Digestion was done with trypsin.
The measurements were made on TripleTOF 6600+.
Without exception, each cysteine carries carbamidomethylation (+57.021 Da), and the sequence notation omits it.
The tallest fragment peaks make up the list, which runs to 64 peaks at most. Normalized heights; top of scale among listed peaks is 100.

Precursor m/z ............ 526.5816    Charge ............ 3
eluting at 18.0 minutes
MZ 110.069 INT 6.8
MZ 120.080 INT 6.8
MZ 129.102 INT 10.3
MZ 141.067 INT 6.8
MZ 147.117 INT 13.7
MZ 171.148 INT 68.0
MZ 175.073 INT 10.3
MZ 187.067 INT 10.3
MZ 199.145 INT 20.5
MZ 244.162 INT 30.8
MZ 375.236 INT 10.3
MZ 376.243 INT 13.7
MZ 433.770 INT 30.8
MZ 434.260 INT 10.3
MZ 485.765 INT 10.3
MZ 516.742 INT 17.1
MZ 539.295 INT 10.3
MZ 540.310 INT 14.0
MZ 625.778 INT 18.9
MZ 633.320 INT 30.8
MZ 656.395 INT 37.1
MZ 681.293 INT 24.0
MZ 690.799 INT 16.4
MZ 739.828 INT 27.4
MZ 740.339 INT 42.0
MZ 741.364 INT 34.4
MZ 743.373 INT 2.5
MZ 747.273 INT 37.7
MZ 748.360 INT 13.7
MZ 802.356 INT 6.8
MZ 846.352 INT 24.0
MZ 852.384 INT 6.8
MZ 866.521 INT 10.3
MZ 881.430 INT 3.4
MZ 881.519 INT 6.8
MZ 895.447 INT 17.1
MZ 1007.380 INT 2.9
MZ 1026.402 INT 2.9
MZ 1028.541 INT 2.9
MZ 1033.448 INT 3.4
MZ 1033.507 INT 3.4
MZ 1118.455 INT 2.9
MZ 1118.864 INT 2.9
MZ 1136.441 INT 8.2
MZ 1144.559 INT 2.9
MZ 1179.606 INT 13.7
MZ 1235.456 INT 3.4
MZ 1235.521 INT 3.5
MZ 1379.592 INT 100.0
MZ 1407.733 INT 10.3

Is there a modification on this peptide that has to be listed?
No, there is none to report.

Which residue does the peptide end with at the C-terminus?
Lysine [K].

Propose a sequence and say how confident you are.
VVESMHFDPYEPK
Confidence: 99%

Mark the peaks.
110.069 imm H; 120.080 imm F; 129.102 y1-18; 171.148 a2; 199.145 b2; 244.162 y2; 516.742 y8(2+); 625.778 y10(2+); 633.320 y5; 681.293 y11-18(2+); 739.828 y12(2+); 748.360 y6; 1379.592 y11

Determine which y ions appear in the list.
y2, y5, y6, y8, y10, y11 and y12.